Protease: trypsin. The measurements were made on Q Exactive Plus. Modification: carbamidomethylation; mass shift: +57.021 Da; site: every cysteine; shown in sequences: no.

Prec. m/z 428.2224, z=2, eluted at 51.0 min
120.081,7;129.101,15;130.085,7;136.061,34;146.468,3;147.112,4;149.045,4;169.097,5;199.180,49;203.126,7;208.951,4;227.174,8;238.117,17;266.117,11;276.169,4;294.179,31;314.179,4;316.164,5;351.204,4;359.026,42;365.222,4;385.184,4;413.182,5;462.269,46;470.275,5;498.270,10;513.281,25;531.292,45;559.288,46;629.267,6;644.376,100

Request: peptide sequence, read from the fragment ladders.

With m/z 428.2224 and charge 2+, the precursor has a neutral mass of 854.430 Da.

Reading from the C-terminal end, the y series starts at water plus a proton (19.018):
y1 147.112: +128.094 = K
y2 294.179: +147.067 = F
y4 462.269: +168.090 = perhaps A + P (order unknown)
y5 629.267: +166.998 = S(+79.97)
Interval from the last y ion to the full peptide (MH+): 226.17 = a gap consistent with L/I + L/I

So far the sequence reads <226.17>S[Phospho]<168.090>FK, with masses in place of the unread parts.

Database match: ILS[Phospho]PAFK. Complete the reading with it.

The gap of 226.17 is IL, calculated 226.168.
The gap of 168.090 is PA, calculated 168.090.
Calculated mass 854.430 Da; observed 854.430 Da.

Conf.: 99%
Annotated peaks:
ion	m/z
immonium F	120.081
y1-H2O	129.101
y1-NH3	130.085
y1	147.112
internal-PA	169.097
a2	199.180
b2	227.174
y2-H2O	276.169
y2	294.179
internal-PAF	316.164
y4	462.269
y5-H3PO4	531.292
y5	629.267
y6-H3PO4	644.376